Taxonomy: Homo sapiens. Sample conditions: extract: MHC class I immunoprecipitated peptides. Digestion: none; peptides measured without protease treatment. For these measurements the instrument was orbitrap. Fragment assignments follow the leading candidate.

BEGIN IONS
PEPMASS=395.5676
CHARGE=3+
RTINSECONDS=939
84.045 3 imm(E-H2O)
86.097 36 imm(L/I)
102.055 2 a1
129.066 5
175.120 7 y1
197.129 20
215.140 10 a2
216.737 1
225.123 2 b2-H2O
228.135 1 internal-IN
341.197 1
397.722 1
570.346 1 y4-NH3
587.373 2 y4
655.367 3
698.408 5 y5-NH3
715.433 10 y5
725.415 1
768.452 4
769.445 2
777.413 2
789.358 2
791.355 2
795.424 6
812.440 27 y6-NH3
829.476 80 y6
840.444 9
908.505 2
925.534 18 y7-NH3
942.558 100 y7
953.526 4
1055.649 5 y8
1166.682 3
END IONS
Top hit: EIINQQRKR
Probability correct: 99%
Modifications: none | Molecular formula: C49H89N19O15 | Calculated mass: 1183.6786 Da | Mass error: +2.0 ppm | Intensity explained: 82% | Bonds covered: 6 of 8 | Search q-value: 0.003 | Protein match: Nuclear pore complex protein Nup214 (NUP214, P35658) | Position in protein: 866-874 | Organism: Homo sapiens | Measured neutral mass: 1183.681 Da | Stretches of unproven order: Q6-K8